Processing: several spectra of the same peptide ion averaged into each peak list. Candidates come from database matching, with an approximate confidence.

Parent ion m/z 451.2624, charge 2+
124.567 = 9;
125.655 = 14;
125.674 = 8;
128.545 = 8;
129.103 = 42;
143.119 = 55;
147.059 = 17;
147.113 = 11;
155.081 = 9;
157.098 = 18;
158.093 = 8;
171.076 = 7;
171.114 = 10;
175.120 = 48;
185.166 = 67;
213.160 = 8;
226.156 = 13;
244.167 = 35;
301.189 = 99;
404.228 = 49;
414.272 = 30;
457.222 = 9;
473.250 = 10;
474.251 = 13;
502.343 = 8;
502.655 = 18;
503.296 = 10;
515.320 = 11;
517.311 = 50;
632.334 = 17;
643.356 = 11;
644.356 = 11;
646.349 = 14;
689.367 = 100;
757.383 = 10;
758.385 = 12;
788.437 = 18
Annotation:
y1-H2O: 129.103
int. IG-CO: 143.119
y1: 147.113
int. GP: 155.081
int. IG: 171.114
a2: 185.166
b2: 213.160
y2-H2O: 226.156
y2: 244.167
y3: 301.189
y4: 414.272
y5: 515.320
y6: 689.367
y7: 788.437
Ranked matches:
1. IVC[+71.0371]TIGPK (0.99)
Modified residues: propionamide on C3 | Molecular formula: C40H72N10O11S | Share of listed intensity explained: 58% | Bond coverage: 7 of 7 | Order not fixed by the main ion series: none

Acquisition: The sample comes from Escherichia coli. Which fragmentation method? HCD.